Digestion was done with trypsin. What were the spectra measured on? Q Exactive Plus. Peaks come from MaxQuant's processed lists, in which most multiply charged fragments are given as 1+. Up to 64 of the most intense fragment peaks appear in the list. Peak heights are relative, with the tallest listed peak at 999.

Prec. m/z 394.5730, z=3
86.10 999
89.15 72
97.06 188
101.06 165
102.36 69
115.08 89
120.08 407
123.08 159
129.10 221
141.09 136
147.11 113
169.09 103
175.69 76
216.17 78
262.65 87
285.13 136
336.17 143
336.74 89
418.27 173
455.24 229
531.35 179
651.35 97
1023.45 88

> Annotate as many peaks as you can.
| m/z | ion |
|---|---|
| 86.10 | immonium L/I |
| 120.08 | immonium F |
| 455.24 | b4+ |
| 129.10 | y1-H2O+ |
| 531.35 | y5+ |
| 418.27 | y4+ |
| 285.13 | b2+ |
| 147.11 | y1+ |
| 651.35 | b6+ |

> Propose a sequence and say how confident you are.
FHLGPVLASLK
Certainty: secure

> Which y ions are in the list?
y1, y4 and y5.